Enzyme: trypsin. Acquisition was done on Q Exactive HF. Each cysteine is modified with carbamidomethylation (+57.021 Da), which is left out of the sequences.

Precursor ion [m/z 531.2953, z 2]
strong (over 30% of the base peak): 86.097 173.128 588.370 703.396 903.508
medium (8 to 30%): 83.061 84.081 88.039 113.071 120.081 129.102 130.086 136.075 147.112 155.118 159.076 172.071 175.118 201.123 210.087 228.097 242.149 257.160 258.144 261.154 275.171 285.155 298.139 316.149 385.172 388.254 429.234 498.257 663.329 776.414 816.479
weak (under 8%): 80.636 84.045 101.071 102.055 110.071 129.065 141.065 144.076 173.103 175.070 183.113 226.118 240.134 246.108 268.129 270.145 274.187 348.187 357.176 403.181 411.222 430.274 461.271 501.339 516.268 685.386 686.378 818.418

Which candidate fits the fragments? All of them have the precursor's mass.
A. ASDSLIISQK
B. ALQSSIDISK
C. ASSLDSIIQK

Candidate C: ASSLDSIIQK. Match counts for b and y ions: 5 for A, 1 for B and 10 for C.

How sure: 99%
Assigned peaks:
ion	m/z
immonium Q-NH3	84.045
immonium K-NH3	84.081
immonium L/I	86.097
immonium D	88.039
immonium Q	101.071
y1-H2O	129.102
y1-NH3	130.086
b2-H2O	141.065
y1	147.112
b2	159.076
internal-SL-CO	173.128
internal-SS	175.070
internal-SL-H2O	183.113
internal-SL	201.123
b3-H2O	228.097
internal-IQ	242.149
b3	246.108
y2-H2O	257.160
y2-NH3	258.144
y2	275.171
internal-SLD-H2O	298.139
internal-SLD	316.149
y3	388.254
internal-SSLD	403.181
internal-LDSI	429.234
y4	501.339
y5	588.370
y6-H2O	685.386
y6	703.396
y7	816.479
y8	903.508